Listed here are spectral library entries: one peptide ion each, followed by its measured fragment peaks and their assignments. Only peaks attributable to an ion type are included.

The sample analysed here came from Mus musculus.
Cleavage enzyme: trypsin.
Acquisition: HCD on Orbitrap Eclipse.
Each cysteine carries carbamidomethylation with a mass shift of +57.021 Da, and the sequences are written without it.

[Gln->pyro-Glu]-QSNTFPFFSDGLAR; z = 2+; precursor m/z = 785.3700
101.071	5	immonium Q
120.081	24	immonium F
171.077	6	a2
175.119	16	y1
242.151	5	int. GLA
246.156	6	y2
295.105	8	b3-H2O
313.114	12	b3
357.176	5	int. DGLA
386.166	9	a4
396.152	100	b4-H2O
414.162	43	b4
416.262	39	y4
543.221	8	b5-H2O
618.320	10	y6
765.391	20	y7
912.449	5	y8
1009.506	87	y9
Reliability: firm, 99%

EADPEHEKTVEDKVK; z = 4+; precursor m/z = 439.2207
102.055	13	a1
110.071	23	immonium H
129.102	100	y1-H2O
130.086	25	y1-NH3
147.113	30	y1
173.092	10	a2
183.076	58	b2-H2O
228.170	6	y2-H2O
245.156	14	y4^2+
246.182	21	y2
298.104	17	b3-H2O
343.198	8	int. DKV
355.161	7	int. EDK-H2O
359.208	6	y6^2+
360.444	22	y12^4+
360.695	20	y12^4+ isotope
364.162	12	int. PEH
373.172	8	int. EDK
374.277	21	y3
395.205	7	int. HEK
396.151	7	int. EHE
400.730	6	y7-H2O^2+
404.891	12	y10^3+
409.734	6	y7^2+
472.241	17	int. VEDK
480.256	89	y12^3+
489.303	23	y4
493.205	14	int. PEHE
518.599	14	y13^3+
529.298	7	y9-H2O^2+
600.335	15	y5-H2O
606.833	42	y10^2+
618.345	56	y5
621.300	15	int. PEHEK
662.348	17	y11-H2O^2+
671.354	18	y11^2+
717.414	28	y6
719.879	14	y12^2+
720.382	14	y12^2+ isotope
800.451	8	y7-H2O
818.460	22	y7
946.554	9	y8
Reliability: firm, 99%

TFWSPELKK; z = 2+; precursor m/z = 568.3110
84.045	15	immonium E-H2O
84.082	21	immonium K-NH3
86.097	77	immonium L/I
102.056	7	immonium E
120.082	37	immonium F
129.104	53	y1-H2O
130.088	10	y1-NH3
147.114	13	y1
159.094	28	immonium W
221.132	100	a2
249.127	17	b2
275.213	5	y2
314.140	4	int. SPE
340.191	4	int. PEL
388.297	5	y3
435.743	6	y7-NH3^2+
468.286	8	int. PELK
614.397	33	y5
701.431	33	y6
869.501	7	y7-H2O
887.513	57	y7
Reliability: firm, 99%